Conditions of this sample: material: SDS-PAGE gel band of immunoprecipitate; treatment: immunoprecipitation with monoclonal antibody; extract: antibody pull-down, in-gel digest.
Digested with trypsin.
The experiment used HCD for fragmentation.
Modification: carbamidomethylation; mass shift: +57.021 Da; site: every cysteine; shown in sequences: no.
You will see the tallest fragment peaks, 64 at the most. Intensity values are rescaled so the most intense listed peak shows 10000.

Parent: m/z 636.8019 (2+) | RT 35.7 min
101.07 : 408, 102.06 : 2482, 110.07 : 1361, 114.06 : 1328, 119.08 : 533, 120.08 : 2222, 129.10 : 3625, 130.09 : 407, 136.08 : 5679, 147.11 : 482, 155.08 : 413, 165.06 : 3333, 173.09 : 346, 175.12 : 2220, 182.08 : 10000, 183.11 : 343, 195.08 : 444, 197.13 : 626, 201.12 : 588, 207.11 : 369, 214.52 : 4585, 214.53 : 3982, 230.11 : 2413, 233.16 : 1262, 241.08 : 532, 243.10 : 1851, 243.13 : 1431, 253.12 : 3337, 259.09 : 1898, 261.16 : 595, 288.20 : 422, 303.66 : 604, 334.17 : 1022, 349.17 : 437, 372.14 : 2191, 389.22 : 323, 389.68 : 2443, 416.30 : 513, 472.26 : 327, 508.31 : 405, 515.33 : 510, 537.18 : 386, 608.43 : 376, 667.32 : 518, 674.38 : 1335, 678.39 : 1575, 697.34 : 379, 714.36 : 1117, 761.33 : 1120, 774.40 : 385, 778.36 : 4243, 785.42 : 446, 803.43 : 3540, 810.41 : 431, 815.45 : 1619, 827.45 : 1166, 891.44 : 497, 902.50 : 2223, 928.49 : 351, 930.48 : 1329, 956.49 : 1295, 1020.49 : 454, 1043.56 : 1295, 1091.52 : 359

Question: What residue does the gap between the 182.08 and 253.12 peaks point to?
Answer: The residue matching the gap of 71.04 is alanine (A), residue mass 71.04.

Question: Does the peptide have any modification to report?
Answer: Yes. Reportable: oxidation on M3 and oxidation on M4.

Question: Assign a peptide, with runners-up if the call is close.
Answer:
* KLM(+15.99)M(+15.99)NQLEAY, 0.99

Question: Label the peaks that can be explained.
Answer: 101.07 imm. Q; 102.06 imm. E; 136.08 imm. Y; 182.08 y1; 253.12 y2; 389.22 b3; 389.68 b6++; 472.26 b4-CH4SO; 537.18 internal M(+15.99)M(+15.99)NQ; 714.36 b6-CH4SO; 761.33 b6-NH3; 778.36 b6; 827.45 b7-CH4SO; 891.44 b7; 956.49 b8-CH4SO; 1020.49 b8; 1091.52 b9

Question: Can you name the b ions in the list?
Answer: b3, b6, b7, b8 and b9.